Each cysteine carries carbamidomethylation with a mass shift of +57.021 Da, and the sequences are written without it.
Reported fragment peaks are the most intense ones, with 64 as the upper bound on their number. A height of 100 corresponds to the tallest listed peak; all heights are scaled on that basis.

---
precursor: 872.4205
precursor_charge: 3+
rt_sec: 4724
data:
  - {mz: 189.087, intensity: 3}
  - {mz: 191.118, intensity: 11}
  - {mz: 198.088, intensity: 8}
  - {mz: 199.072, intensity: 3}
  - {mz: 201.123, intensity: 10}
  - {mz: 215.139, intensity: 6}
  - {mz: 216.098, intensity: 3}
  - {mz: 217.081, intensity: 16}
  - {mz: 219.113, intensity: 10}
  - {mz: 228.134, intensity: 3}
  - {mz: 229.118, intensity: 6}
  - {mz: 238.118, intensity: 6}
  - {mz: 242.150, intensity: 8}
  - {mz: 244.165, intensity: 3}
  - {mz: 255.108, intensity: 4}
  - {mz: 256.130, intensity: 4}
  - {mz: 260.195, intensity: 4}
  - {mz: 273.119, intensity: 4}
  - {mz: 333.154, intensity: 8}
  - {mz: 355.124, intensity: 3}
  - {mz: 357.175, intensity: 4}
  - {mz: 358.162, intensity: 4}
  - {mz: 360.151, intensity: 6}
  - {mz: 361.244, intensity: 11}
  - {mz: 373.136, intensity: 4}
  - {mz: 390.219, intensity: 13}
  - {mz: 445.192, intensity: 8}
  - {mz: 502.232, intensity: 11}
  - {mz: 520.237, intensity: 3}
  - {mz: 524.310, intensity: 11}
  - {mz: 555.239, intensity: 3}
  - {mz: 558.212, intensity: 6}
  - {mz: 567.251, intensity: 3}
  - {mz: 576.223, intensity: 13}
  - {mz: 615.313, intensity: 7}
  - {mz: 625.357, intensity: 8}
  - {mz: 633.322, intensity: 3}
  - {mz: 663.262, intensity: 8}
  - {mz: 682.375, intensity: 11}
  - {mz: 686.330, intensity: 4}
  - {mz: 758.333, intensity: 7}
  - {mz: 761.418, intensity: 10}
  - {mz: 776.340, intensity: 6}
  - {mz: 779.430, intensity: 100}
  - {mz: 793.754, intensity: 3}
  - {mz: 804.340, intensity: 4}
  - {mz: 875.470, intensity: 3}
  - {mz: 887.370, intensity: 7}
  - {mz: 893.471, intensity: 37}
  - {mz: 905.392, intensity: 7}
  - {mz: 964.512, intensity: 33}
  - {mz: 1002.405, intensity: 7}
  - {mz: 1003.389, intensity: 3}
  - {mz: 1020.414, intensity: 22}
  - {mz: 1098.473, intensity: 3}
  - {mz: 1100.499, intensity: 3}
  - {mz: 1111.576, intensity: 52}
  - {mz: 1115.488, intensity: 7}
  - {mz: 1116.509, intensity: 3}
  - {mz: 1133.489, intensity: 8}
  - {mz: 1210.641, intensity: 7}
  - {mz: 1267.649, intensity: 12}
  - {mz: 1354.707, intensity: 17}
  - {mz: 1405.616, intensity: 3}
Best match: TDSSGQSLEDLQSGVFANPGTYTLK
Chance of being right: 99%
Molecular formula: C112H175N29O43; Bond coverage: 19 of 24; From protein: NTR domain-containing protein (DPMN_172131, A0A9D4E2J1); Position in protein: 411-435; Taxon: Dreissena polymorpha; Measured neutral mass: 2614.240 Da; Stretches of unproven order: T1-D2, S3-Q6, L24-K25
Fragment ions: 779.430 [y7]; 1111.576 [y10]; 893.471 [y8]; 964.512 [y9]; 1020.414 [b10]; 1354.707 [y13]; 217.081 [b2]; 390.219 [y7²⁺]; 576.223 [b6]; 1267.649 [y12]; 524.310 [y4]; 191.118 [int FA-CO]; 361.244 [y3]; 682.375 [y6]; 761.418 [y7-H2O]; 201.123 [int SL]; 219.113 [int FA]; 242.150 [int LQ]; 1133.489 [b11]; 333.154 [int FAN]; 625.357 [y5]; 198.088 [int QS-H2O]; 663.262 [b7]; 445.192 [int SLED]; 1002.405 [b10-H2O]; 1210.641 [y11]; 1115.488 [b11-H2O]; 758.333 [b8-H2O]; 905.392 [b9]; 887.370 [b9-H2O]; 215.139 [int TL]; 229.118 [int DL]; 776.340 [b8]; 558.212 [b6-H2O]; 238.118 [int PGT-H2O]; 360.151 [int SSGQ]; 357.175 [int DLQ]; 358.162 [int LED]; 273.119 [int SGQ]; 373.136 [b4-H2O]; 255.108 [int SGQ-H2O]; 256.130 [int PGT]; 260.195 [y2]; 1003.389 [b10-NH3]; 1405.616 [b14]; 199.072 [b2-H2O]; 189.087 [a2]; 875.470 [y8-H2O]; 520.237 [int PGTYT]; 633.322 [int PGTYTL]; 216.098 [int QS]

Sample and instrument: The sample comes from Dreissena polymorpha. Enzymatic digestion was performed using trypsin. Instrument for these spectra: Q Exactive HF.